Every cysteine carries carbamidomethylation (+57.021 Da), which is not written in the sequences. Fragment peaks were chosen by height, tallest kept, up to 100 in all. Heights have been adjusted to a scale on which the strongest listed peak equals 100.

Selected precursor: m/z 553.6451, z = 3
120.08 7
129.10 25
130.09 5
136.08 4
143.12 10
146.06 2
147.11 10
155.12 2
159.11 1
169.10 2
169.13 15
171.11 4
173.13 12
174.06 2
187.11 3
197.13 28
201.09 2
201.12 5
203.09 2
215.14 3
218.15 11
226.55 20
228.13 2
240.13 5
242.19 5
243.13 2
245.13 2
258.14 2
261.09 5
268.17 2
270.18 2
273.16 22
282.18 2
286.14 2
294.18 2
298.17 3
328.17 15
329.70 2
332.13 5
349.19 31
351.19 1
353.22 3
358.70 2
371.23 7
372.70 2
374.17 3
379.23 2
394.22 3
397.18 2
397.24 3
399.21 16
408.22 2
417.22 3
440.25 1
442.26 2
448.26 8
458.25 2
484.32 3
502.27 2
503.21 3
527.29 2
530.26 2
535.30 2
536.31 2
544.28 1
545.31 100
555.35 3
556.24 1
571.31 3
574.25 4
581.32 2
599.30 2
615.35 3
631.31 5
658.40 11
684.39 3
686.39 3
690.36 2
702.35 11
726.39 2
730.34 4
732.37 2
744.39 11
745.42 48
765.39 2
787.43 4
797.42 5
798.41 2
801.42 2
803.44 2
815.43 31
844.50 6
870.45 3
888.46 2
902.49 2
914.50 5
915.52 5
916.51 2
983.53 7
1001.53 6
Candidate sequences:
#1 IKEIMEAVSIPVMAK (prob. 0.99)
Modifications: none
Precursor mass error: -0.7 ppm
Cleavages seen: 13 of 14
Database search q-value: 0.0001
Organism: Fervidobacterium pennivorans
Precursor neutral mass: 1657.913 Da
Order not fixed by the main ion series: I1-K2
Matched peaks: 147.11 (y1), 218.15 (y2), 349.19 (y3), 448.26 (y4), 545.31 (y5), 273.16 (y5²⁺), 658.40 (y6), 329.70 (y6²⁺), 745.42 (y7), 844.50 (y8), 915.52 (y9), 242.19 (b2), 371.23 (b3), 484.32 (b4), 615.35 (b5), 744.39 (b6), 372.70 (b6²⁺), 815.43 (b7), 408.22 (b7²⁺), 914.50 (b8), 1001.53 (b9), 129.10 (y1-H2O), 130.09 (y1-NH3), 201.12 (y2-NH3), 353.22 (b3-H2O), 726.39 (b6-H2O), 797.42 (b7-H2O), 798.41 (b7-NH3), 983.53 (b9-H2O), 787.43 (a7), 143.12 (int(AV-CO)), 159.11 (int(VS-CO)), 169.10 (int(VS-H2O)), 169.13 (int(PV-CO)), 171.11 (int(AV)), 187.11 (int(VS)), 197.13 (int(PV)), 201.09 (int(EA)), 203.09 (int(MA)), 215.14 (int(EI-CO)), 240.13 (int(KE-H2O)), 243.13 (int(EI)), 258.14 (int(KE)), 261.09 (int(ME)), 298.17 (int(SIP)), 328.17 (int(PVM)), 332.13 (int(MEA)), 374.17 (int(EIM)), 397.24 (int(VSIP)), 399.21 (int(PVMA)), 502.27 (int(KEIM)), 503.21 (int(EIME))

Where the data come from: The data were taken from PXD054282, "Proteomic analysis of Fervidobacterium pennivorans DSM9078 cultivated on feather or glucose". Taxonomy: Fervidobacterium pennivorans DSM 9078. Proteins were extracted by bead-beating, briefly run into SDS-PAGE as a single band, alkylated and digested with trypsin. Peptides were analysed on an Orbitrap Exploris 480 in data-dependent mode and quantified by spectral counting. Recorded for this sample: strain: DSM 9078; genome: CP003260. The peptides result from digestion with trypsin. The mass spectrometer used for acquisition was Orbitrap Exploris 480.